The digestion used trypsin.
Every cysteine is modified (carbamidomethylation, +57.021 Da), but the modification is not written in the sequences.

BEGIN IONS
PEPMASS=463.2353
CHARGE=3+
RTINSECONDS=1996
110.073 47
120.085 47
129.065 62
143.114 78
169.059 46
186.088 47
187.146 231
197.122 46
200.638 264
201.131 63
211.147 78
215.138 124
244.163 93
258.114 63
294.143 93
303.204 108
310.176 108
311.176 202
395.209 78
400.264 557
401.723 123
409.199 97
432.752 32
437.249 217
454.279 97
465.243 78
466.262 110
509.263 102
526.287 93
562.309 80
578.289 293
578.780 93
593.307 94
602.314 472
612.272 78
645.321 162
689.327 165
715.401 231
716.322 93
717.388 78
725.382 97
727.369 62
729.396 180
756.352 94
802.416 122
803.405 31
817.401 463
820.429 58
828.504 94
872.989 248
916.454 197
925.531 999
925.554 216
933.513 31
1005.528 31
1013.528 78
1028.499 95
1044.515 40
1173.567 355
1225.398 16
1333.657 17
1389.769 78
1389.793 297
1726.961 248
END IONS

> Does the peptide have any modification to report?
No modifications to list.

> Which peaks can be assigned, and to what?
H immonium (110.073) | a(2) (187.146) | b(2) (215.138) | y(7)^2+ (409.199) | y(10)-H2O^2+ (578.289) | b(10)^2+ (578.780) | y(5) (645.321) | b(7)-H2O (725.382) | y(7) (817.401) | y(8) (916.454) | y(9) (1044.515) | y(10) (1173.567)

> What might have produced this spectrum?
TLEQVTAHFEGR
Estimated confidence: high

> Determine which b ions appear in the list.
b2 and b10.